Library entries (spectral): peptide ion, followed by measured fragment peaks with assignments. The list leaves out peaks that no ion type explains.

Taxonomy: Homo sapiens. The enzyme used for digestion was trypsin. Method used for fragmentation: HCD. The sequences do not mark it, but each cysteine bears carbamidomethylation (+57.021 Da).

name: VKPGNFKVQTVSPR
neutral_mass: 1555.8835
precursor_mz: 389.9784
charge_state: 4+
ions:
- [112.088, 32, "immonium R-NH3"]
- [120.081, 113, "immonium F"]
- [127.087, 46, "int. PG-CO"]
- [155.082, 88, "int. PG"]
- [157.097, 48, "int. SP-CO"]
- [158.093, 88, "y1-NH3+"]
- [175.119, 647, "y1+"]
- [185.092, 39, "int. SP"]
- [228.170, 103, "b2+"]
- [254.160, 32, "y2-H2O+"]
- [255.145, 125, "y2-NH3+"]
- [269.125, 178, "int. PGN"]
- [272.172, 347, "y2+"]
- [276.169, 42, "int. FK"]
- [341.192, 45, "y3-H2O+"]
- [342.175, 57, "y3-NH3+"]
- [359.204, 999, "y3+"]
- [416.193, 101, "int. PGNF"]
- [440.262, 34, "y4-H2O+"]
- [458.274, 236, "y4+"]
- [544.287, 88, "int. PGNFK"]
- [559.320, 125, "y5+"]
- [625.346, 74, "b6-H2O+"]
- [669.368, 54, "y6-H2O+"]
- [670.358, 60, "y6-NH3+"]
- [687.378, 87, "y6+"]
- [768.435, 54, "y7-H2O+"]
- [786.449, 70, "y7+"]
Probability: 98%

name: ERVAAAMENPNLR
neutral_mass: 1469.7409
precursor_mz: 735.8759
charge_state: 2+
ions:
- [102.055, 135, "a1+"]
- [104.053, 86, "immonium M"]
- [158.092, 178, "y1-NH3+"]
- [175.119, 474, "y1+"]
- [212.103, 155, "int. NP"]
- [269.124, 422, "b2-NH3+"]
- [271.176, 76, "y2-NH3+"]
- [286.150, 260, "b2+"]
- [288.203, 74, "y2+"]
- [368.192, 135, "b3-NH3+"]
- [385.218, 132, "b3+"]
- [439.228, 81, "b4-NH3+"]
- [482.270, 444, "y4-NH3+"]
- [499.297, 257, "y4+"]
- [596.313, 113, "y5-NH3+"]
- [598.329, 77, "b6+"]
- [613.341, 476, "y5+"]
- [662.842, 118, "y12-NH3++"]
- [671.355, 999, "y12++"]
- [726.872, 772, "prec-H2O++"]
- [729.370, 116, "b7+"]
- [742.384, 122, "y6+"]
- [830.420, 112, "a8+"]
- [858.411, 434, "b8+"]
- [873.424, 258, "y7+"]
- [944.460, 426, "y8+"]
- [972.455, 476, "b9+"]
- [1015.499, 298, "y9+"]
- [1086.535, 435, "y10+"]
- [1183.552, 165, "b11+"]
- [1185.602, 412, "y11+"]
- [1268.639, 181, "a12+"]
- [1296.646, 108, "b12+"]
Probability: 99%